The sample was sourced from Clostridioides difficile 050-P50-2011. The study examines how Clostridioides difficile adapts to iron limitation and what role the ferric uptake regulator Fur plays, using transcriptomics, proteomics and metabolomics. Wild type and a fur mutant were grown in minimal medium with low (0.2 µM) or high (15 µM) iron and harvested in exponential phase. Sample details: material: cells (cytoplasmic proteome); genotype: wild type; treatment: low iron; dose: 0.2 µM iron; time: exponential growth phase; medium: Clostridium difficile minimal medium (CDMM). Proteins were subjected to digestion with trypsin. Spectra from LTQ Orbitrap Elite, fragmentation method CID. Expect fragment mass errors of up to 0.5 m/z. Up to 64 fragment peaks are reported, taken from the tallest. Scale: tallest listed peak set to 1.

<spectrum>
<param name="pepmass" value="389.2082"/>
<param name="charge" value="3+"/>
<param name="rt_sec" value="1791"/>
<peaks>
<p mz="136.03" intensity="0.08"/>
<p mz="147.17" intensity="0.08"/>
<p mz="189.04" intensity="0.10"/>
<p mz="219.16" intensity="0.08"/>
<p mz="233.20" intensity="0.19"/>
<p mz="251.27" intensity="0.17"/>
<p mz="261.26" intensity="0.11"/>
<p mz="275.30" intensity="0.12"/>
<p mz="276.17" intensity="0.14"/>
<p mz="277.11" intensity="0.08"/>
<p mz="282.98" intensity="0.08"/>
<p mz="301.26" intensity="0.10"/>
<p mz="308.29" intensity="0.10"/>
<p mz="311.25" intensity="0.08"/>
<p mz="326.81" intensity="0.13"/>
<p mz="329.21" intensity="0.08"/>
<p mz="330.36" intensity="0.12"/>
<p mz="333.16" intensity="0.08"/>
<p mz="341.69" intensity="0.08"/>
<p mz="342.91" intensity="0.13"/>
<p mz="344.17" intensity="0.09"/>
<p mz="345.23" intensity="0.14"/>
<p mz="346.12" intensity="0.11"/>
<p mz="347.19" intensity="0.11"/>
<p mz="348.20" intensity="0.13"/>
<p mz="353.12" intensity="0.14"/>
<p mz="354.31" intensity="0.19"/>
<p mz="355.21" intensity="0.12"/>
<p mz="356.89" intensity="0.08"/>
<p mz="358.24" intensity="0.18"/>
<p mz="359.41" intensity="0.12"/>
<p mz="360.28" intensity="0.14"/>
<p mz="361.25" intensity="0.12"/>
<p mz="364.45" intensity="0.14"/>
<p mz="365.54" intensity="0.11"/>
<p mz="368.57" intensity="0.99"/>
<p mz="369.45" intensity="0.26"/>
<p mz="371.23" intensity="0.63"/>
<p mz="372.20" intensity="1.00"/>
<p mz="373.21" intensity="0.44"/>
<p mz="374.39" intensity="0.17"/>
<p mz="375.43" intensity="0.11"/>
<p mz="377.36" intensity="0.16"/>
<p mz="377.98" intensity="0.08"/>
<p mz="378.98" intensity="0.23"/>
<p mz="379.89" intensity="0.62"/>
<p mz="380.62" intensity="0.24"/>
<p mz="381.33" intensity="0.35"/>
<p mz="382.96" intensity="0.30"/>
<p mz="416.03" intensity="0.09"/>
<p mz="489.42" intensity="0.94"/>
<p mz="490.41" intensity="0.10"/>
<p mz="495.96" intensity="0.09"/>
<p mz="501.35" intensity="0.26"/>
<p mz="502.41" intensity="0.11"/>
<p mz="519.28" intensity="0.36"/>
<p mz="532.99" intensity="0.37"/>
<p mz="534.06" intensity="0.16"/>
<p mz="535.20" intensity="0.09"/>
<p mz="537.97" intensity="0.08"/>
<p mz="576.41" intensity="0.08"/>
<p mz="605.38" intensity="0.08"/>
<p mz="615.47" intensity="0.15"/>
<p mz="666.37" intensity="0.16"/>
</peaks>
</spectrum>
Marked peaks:
147.17,y1 +K
275.30,y2 +K
501.35,y4 +PE
416.03,y7²⁺ +ESI
489.42,y8²⁺ +F
532.99,y9²⁺ +S
189.04,b2 +TS
333.16,b6²⁺
502.41,y4 isotope
Best match: TSFESIPEKK
Reliability: firm
Close rivals: none in contention
Formula: C52H84N12O18
Mass error: +0.1 ppm
Intensity explained: 17%
Backbone bonds with an ion: 6 of 9
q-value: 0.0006
Residues whose order the peaks leave open: E4-I6, P7-E8